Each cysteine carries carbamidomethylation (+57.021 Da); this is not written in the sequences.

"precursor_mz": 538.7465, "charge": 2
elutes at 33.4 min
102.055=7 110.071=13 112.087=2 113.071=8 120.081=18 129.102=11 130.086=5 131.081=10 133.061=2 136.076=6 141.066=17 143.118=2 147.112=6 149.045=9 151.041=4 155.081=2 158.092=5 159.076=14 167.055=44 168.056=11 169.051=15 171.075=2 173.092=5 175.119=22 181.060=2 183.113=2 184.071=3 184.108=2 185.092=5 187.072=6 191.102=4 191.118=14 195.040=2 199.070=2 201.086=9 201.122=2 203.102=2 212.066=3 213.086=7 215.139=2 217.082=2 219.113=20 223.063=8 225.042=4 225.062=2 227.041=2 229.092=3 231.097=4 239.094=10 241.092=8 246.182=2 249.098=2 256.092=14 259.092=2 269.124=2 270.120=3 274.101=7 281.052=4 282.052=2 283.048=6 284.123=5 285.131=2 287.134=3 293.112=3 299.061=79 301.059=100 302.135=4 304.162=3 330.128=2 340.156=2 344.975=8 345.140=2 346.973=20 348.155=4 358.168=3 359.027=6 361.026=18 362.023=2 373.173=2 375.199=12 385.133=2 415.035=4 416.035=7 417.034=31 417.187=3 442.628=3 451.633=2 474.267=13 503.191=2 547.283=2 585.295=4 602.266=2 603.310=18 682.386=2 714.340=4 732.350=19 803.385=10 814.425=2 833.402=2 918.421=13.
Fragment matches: 175.119 y1 +R | 304.162 y2 +E | 375.199 y3 +A | 474.267 y4 +V | 603.310 y5 +E | 732.350 y6 +E | 803.385 y7 +A | 918.421 y8 +D | 159.076 b2 +GT | 274.101 b3 +D | 345.140 b4 +A | 158.092 y1-17 | 287.134 y2-17 | 358.168 y3-17 | 585.295 y5-18 | 714.340 y6-18 | 141.066 b2-18 | 256.092 b3-18 | 131.081 a2 | 330.128 int(AEE) | 102.055 Imm-E | 112.087 Imm-R-17
Shortlist:
1. GTDAEEVAER - 99%
Modifications: none
Chemical formula: C42H69N13O20
Mass error: +0.2 ppm
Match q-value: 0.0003
Order not shown by the fragments: G1-T2

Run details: Sample from Arabidopsis thaliana. The sample: genotype: FER-GFP transgenic; treatment: FER-GFP pull-down. The protein sample was treated with trypsin for digestion. The fragmentation method was HCD, and the measurements were made on Q Exactive Plus.